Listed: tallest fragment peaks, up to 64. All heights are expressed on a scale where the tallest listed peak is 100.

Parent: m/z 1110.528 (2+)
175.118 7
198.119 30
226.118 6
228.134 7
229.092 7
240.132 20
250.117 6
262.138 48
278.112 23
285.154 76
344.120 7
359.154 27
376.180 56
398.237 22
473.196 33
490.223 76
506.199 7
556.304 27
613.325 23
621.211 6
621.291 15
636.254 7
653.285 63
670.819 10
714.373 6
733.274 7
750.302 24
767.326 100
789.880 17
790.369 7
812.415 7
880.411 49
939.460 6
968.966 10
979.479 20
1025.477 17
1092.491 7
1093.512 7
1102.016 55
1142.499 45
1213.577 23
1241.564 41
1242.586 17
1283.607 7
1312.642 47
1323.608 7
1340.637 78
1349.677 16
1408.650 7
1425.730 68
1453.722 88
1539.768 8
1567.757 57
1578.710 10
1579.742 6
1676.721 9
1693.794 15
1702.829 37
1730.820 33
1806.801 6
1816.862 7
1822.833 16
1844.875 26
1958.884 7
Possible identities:
  [Carbamidomethyl]-LNLEDNDRDVVINYNNDK - 75%
Observed mass: 2219.041 Da
Interpreted peaks: 262.138 y2, 376.180 y3, 490.223 y4, 653.285 y5, 767.326 y6, 880.411 y7, 979.479 y8, 1349.677 y11, 789.880 y13^2, 1822.833 y15, 1025.477 y17^2, 285.154 b2, 398.237 b3, 1142.499 b9, 1241.564 b10, 621.291 b10^2, 1340.637 b11, 670.819 b11^2, 1453.722 b12, 1567.757 b13, 1730.820 b14, 1844.875 b15, 1958.884 b16, 359.154 y3-17, 473.196 y4-17, 636.254 y5-17, 750.302 y6-17, 1676.721 y14-17, 1323.608 b11-17, 1213.577 a10, 1312.642 a11, 1425.730 a12, 1539.768 a13, 1702.829 a14, 1816.862 a15, 1102.016 p-17^2, 228.134 internal NL, 229.092 internal NN, 250.117 internal NY-28, 278.112 internal NY, 344.120 internal NND, 506.199 internal NYNN

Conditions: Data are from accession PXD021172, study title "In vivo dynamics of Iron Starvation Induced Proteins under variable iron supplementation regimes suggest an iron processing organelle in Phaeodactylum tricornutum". Species of origin: Phaeodactylum tricornutum. Recorded for this sample: material: cells. The protease used was trypsin. The data come from Q Exactive Plus.